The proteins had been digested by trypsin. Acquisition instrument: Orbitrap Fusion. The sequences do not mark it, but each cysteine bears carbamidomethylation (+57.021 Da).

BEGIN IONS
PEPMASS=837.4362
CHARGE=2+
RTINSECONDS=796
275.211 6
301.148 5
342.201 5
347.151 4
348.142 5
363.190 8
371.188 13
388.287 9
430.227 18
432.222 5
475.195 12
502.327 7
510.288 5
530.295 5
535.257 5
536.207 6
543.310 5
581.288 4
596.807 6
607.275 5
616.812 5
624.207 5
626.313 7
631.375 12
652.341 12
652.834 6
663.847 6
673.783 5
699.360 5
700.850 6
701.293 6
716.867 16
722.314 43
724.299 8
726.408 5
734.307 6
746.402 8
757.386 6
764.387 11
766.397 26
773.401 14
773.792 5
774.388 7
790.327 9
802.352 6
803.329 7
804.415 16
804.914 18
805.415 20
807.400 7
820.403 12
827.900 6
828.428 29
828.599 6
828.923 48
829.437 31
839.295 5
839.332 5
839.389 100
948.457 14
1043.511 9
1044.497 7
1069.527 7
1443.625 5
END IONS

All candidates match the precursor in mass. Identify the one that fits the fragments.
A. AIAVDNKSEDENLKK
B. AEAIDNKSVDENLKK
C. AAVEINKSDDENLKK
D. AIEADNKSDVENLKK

Answer: C
Matched b and y ions stand at 7 for A, 7 for B, 13 for C and 6 for D.

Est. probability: 99%
Peaks accounted for: 275.211: y2, 388.287: y3, 502.327: y4, 631.375: y5, 746.402: y6, 948.457: y8, 652.341: y11(2+), 716.867: y12(2+), 766.397: y13(2+), 371.188: b4, 726.408: b7, 1043.511: b10, 764.387: b14(2+), 757.386: y13-H2O(2+), 581.288: b6-NH3, 828.428: parent-H2O(2+), 828.923: parent-NH3(2+), 342.201: internal-VEI